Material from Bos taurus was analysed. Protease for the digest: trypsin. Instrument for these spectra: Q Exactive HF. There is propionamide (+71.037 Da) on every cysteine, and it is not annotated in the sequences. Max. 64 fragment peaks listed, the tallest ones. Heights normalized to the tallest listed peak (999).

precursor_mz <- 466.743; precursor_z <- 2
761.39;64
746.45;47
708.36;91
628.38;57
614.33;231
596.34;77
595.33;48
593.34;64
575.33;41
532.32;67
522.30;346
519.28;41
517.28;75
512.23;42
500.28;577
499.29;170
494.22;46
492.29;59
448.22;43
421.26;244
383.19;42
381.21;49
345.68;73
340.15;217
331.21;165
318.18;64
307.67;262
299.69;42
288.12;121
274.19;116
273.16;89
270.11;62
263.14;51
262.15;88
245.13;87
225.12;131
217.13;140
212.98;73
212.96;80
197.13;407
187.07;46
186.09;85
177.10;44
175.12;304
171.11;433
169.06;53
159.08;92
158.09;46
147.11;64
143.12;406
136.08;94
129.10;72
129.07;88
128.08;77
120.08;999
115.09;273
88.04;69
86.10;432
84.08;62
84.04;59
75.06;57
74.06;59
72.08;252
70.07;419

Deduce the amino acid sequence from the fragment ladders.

For precursor m/z 466.743 and charge 2+: neutral mass 931.471 Da.

Reading the y ions from the C-terminus, with water plus a proton (19.018) as the start:
y1 175.12: +156.10 = R
y2 274.19: +99.07 = V
y3 421.26: +147.07 = F
y4 522.30: +101.04 = T
y5 593.34: +71.04 = A
y6 708.36: +115.02 = D
From: last y ion; to: whole peptide (MH+); difference: 224.12 = an unassigned stretch

b fragments, read from the N-terminus, starting with one proton (1.007):
b 225.12: +224.11 = an unassigned stretch
b 340.15: +115.03 = D
b 512.23: +172.08 = possibly A + T
Last b -> MH+ - H2O (whole peptide): 402.24 = an unassigned stretch

That gives [224.11]DATFVR; these steps do not settle the rest.

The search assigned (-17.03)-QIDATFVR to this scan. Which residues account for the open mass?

The gap of 224.11 is (-17.03)-QI, calculated 224.116.
Its calculated mass is 931.476 Da, and the precursor gives 931.471.

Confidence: 0.99
Assignments: imm. V = 72.08, imm. T = 74.06, a1 = 84.04, imm. L/I = 86.10, imm. D = 88.04, imm. F = 120.08, y1-17 = 158.09, internal DA-28 = 159.08, y1 = 175.12, internal DA = 187.07, a2 = 197.13, b2 = 225.12, internal DAT-18 = 270.11, y2 = 274.19, internal DAT = 288.12, b3 = 340.15, y6-18^2+ = 345.68, y3 = 421.26, b5-18 = 494.22, b5 = 512.23, y4 = 522.30, y5-18 = 575.33, y5 = 593.34, y6 = 708.36